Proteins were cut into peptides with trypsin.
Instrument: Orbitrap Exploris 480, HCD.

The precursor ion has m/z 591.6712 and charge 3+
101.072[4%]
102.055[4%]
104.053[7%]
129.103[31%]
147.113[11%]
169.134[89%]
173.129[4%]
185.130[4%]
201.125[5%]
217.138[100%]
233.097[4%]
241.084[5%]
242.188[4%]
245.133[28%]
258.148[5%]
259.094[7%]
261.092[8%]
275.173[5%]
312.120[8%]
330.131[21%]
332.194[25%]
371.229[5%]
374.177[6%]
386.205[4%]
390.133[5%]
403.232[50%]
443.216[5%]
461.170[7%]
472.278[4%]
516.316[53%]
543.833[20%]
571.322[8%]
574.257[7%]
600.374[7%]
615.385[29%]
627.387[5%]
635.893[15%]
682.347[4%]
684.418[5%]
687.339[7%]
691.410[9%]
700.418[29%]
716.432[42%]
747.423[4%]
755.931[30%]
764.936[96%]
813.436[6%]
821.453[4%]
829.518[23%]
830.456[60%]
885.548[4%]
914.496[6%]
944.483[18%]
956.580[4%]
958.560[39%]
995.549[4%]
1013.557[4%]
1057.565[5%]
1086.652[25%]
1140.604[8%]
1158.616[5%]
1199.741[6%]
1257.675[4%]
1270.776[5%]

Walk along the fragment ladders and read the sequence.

For precursor m/z 591.6712 and charge 3+: neutral mass 1771.992 Da.

y series read C-terminus first; origin at water plus a proton (19.018):
y1 147.113: +128.095 = K
y2 275.173: +128.060 = Q
y3 332.194: +57.021 = G
y4 403.232: +71.038 = A
y5 516.316: +113.084 = L/I
y6 615.385: +99.069 = V
y7 716.432: +101.047 = T
y8 829.518: +113.086 = L/I
y9 958.560: +129.042 = E
y10 1086.652: +128.092 = K
y11 1199.741: +113.089 = L/I
y12 1270.776: +71.035 = A
Interval from the last y ion to the full peptide (MH+): 502.22 = an unassigned stretch

b-ion ladder, read starting at the N-terminus, from a single proton (1.007):
b2 245.133: +244.126 = possibly F + P, or L/I + M (order not shown)
b3 374.177: +129.044 = E
b5 574.257: +200.080 = possibly A + E, or C + P (order not shown)
b6 687.339: +113.082 = L/I
b8 944.483: +257.144 = possibly E + K, or R + T (order not shown)
b9 1057.565: +113.082 = L/I
b10 1158.616: +101.051 = T
b11 1257.675: +99.059 = V

Given the precursor mass, the b ion at 374.177 and the y ion at 1270.776 break bonds that are 129.05 apart: E

From these steps alone: <244.126>EEALKELTVLAGQK. L stands for leucine or isoleucine, which have the same mass.

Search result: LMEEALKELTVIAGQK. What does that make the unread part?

244.126 Da is LM, whose residues add up to 244.125.
Peptide mass: 1771.975 Da (calculated).

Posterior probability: 0.99
Ion assignments: y1 147.113, y2 275.173, y3 332.194, y4 403.232, y5 516.316, y6 615.385, y7 716.432, y8 829.518, y9 958.560, y10 1086.652, y10^2 543.833, y11 1199.741, y11^2 600.374, y12 1270.776, y12^2 635.893, y13^2 700.418, y14^2 764.936, y15^2 830.456, b2 245.133, b3 374.177, b5 574.257, b6 687.339, b8 944.483, b9 1057.565, b10 1158.616, b11 1257.675, y1-H2O 129.103, y2-NH3 258.148, y4-NH3 386.205, y13-H2O^2 691.410, y14-H2O^2 755.931, y15-H2O^2 821.453, b10-H2O 1140.604, a2 217.138, int(TV-CO) 173.129, int(AL) 185.130, int(TV) 201.125, int(ME-CO) 233.097, int(EE-H2O) 241.084, int(LK) 242.188, int(EE) 259.094, int(ME) 261.092, int(EEA-H2O) 312.120, int(EEA) 330.131, int(LKE) 371.229, int(MEE) 390.133, int(EEAL) 443.216, int(MEEA) 461.170, int(KELT) 472.278, imm(Q) 101.072, imm(E) 102.055, imm(M) 104.053